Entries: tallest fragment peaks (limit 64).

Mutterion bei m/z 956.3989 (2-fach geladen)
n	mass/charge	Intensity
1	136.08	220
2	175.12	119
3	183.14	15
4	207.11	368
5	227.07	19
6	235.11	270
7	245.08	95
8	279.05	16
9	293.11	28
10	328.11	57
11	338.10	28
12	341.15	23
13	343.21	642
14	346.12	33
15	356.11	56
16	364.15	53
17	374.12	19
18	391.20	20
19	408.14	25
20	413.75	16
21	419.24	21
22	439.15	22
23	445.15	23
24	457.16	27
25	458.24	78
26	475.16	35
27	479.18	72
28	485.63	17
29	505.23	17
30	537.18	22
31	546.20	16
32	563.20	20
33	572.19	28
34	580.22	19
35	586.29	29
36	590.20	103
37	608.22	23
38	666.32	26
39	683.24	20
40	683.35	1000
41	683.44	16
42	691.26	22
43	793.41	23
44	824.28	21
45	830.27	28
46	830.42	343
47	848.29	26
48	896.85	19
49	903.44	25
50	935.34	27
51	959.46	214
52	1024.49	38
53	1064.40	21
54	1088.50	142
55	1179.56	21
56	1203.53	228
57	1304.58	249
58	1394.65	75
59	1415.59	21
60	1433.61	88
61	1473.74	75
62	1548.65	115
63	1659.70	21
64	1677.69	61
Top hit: AYEDETDEEFPQDPAR
Match confidence: 99%
Alternative assignments: none found
Formula: C81H114N20O34
Precursor error: +1.4 ppm
Bonds covered: 13 of 15
Source protein: Pyruvate, phosphate dikinase (Pden_0541, A1AZF9)
Protein positions: 152-167
Species: Paracoccus denitrificans
Neutral mass: 1910.783 Da
Order not shown by the fragments: A1-Y2, P14-A15
Fragment ions: 136.08 Imm-Y; 175.12 y1; 207.11 a2; 227.07 internal-ED-H2O; 235.11 b2; 245.08 internal-ED; 293.11 internal-YE; 328.11 internal-DET-H2O; 341.15 internal-PQD; 343.21 y3; 346.12 internal-DET; 356.11 internal-EDE-H2O; 364.15 b3; 374.12 internal-EDE; 408.14 internal-YED; 458.24 y4; 475.16 internal-EDET; 479.18 b4; 537.18 internal-YEDE; 586.29 y5; 608.22 b5; 666.32 y6-NH3; 683.35 y6; 691.26 b6-H2O; 830.42 y7; 959.46 y8; 1088.50 y9; 1203.53 y10; 1304.58 y11; 1433.61 y12; 1548.65 y13; 1677.69 y14

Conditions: Taxonomy: Paracoccus denitrificans SD1. Recorded for this sample: material: cells. Proteins were digested with trypsin. Setup: Orbitrap Exploris 480, HCD.